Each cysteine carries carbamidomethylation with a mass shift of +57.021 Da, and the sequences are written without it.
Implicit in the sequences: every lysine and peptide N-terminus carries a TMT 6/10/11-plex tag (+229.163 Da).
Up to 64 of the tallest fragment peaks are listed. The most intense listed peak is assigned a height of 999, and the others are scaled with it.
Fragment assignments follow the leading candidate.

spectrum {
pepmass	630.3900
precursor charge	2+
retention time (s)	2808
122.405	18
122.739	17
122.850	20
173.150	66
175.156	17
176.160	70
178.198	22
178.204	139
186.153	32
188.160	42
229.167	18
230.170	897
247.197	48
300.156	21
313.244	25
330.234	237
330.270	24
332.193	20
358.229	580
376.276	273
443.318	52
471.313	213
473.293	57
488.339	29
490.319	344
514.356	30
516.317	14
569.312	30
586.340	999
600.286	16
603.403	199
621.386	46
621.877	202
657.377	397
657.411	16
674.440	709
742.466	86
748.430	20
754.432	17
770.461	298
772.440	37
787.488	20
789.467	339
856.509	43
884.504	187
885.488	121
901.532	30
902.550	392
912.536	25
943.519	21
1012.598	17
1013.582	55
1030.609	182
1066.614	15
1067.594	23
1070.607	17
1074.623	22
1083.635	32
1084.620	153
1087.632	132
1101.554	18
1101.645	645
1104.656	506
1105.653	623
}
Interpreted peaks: 376.276 y1 +K, 490.319 y2 +N, 603.403 y3 +L, 674.440 y4 +A, 789.467 y5 +D, 902.550 y6 +L, 358.229 b1 +Q, 471.313 b2 +L, 586.340 b3 +D, 657.377 b4 +A, 770.461 b5 +L, 884.504 b6 +N, 473.293 y2-NH3, 657.411 y4-NH3, 772.440 y5-NH3, 569.312 b3-NH3, 330.234 a1, 443.318 a2, 742.466 a5, 856.509 a6, 621.386 p-H2O²⁺, 621.877 p-NH3²⁺, 300.156 internal LDA, 230.170 intact tag
Best match: QLDALNK
ID confidence: 0.98
Close rivals: none in contention
Modifications: only the fixed ones
Formula: C50[13C]8H100N12[15N]2O16
Monoisotopic mass: 1258.7651 Da
Share of listed intensity explained: 66%
Bonds covered: 6 of 6
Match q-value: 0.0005

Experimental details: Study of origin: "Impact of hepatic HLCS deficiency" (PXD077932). Species sampled: Mus musculus. Recorded for this sample: run type: fraction series; material: liver; genotype: Hlcs floxed; time: 24 h fasted; tmt mix: eGFP-injected control and iCre-injected Hlcs liver knockout; fraction: 6. Proteins were proteolysed with trypsin. Fragmentation by HCD; spectra measured on Orbitrap Fusion Lumos.